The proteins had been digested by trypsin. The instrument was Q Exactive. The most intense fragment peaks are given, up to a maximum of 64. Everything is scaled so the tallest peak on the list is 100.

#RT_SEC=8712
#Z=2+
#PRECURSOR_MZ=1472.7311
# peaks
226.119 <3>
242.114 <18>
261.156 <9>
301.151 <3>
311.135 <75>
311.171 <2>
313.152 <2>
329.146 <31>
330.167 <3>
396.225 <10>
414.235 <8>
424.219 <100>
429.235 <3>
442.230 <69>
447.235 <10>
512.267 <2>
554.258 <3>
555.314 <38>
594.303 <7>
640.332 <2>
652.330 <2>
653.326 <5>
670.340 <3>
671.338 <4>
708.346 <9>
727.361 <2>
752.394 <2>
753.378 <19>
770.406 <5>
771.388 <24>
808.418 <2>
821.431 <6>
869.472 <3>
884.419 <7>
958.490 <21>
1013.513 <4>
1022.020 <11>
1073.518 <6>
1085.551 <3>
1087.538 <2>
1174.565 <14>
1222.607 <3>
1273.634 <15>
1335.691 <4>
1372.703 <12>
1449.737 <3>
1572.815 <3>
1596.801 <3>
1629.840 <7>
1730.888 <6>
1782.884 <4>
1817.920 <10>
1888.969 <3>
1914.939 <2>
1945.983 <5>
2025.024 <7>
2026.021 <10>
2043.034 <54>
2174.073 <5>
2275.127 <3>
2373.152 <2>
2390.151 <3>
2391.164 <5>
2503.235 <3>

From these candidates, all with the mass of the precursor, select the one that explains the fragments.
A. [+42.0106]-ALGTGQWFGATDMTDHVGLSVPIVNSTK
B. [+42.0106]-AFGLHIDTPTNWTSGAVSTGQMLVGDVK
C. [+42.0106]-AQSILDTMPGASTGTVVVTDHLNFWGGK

Pick C, [+42.0106]-AQSILDTMPGASTGTVVVTDHLNFWGGK. Match counts for b and y ions: 2 for A, 0 for B and 29 for C.

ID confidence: very high
Ion assignments:
424.219,b4-H2O
311.135,b3-H2O
442.230,b4
2043.034,y20
555.314,b5
329.146,b3
771.388,b7
958.490,y8
753.378,b7-H2O
242.114,b2
1273.634,y11
1174.565,y10
1372.703,y12
1022.020,y20²⁺
447.235,y4
2026.021,y20-NH3
1817.920,y17
708.346,y6
261.156,y3
414.235,a4
2025.024,y20-H2O
884.419,b8-H2O
594.303,y5
1629.840,y15
1730.888,y16
821.431,y7
1073.518,y9
2391.164,y23 13C
1945.983,y19
2174.073,y21
1013.513,y20-NH3²⁺
2390.151,y23
2503.235,y24
670.340,b6
2275.127,y22
301.151,a3
330.167,int LDT
1572.815,y14
429.235,int SILD
1888.969,y18
226.119,int PGA
1087.538,y21²⁺
652.330,b6-H2O
313.152,int PGAS